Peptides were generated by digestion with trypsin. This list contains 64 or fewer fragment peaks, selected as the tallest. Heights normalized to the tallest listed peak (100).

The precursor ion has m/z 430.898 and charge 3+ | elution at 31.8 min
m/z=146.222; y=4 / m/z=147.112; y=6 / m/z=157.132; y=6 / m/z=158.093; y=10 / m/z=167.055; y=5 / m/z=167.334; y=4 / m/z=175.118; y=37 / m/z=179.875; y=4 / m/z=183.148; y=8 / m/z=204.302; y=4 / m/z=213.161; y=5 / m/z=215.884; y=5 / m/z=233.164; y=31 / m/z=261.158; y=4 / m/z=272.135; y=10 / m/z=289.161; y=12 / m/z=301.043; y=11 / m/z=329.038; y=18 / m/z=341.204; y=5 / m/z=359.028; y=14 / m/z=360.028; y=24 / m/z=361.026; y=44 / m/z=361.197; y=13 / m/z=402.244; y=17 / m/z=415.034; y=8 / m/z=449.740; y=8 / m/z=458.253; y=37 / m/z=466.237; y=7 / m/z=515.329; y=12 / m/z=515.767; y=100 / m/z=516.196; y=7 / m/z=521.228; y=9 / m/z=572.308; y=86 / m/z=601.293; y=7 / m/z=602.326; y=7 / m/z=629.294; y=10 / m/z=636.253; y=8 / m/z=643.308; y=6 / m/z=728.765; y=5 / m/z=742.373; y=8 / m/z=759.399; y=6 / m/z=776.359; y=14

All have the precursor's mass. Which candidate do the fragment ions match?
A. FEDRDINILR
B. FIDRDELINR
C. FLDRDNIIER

The answer is B.

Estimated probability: 99%
Peak labels: 158.09 is y1-NH3, 175.12 is y1, 233.16 is a2, 261.16 is b2, 272.14 is y2-NH3, 289.16 is y2, 402.24 is y3, 449.74 is y7-NH3(2+), 458.25 is y7(2+), 515.33 is y4, 515.77 is y8(2+), 572.31 is y9(2+), 742.37 is y6-NH3, 759.40 is y6, 776.36 is b6